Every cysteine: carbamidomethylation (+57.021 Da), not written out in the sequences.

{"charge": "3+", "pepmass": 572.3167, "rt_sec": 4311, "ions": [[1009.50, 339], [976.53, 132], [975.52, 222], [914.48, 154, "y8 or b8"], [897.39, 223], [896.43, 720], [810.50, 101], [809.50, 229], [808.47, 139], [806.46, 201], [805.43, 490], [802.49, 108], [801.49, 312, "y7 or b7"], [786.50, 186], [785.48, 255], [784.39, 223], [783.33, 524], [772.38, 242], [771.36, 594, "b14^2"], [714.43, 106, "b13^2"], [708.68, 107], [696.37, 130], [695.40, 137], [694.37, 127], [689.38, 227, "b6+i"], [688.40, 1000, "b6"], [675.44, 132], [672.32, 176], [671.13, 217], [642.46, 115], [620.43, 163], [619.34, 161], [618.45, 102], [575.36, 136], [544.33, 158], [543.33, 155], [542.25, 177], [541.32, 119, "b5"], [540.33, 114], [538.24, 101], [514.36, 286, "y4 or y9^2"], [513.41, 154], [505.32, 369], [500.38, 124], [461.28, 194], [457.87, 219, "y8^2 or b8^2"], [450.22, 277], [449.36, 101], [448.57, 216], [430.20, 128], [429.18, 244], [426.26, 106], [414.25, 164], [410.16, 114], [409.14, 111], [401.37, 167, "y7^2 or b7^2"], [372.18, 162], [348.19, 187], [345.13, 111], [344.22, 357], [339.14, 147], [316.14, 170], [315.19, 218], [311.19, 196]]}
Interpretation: NALIEFLLEGTPEIR, probability 90%; or EGIDRTELLLNINSK, probability 5%
Calculated mass: 1713.9301 Da
Precursor error: -1.1 ppm
Matched intensity: 23%
Bonds covered: 4 of 14
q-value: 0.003
Observed mass: 1713.928 Da

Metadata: The proteins had been digested by trypsin. Fragment spectra were generated by CID and measured on LTQ Orbitrap Velos. Fragment m/z values are accurate only to about 0.5.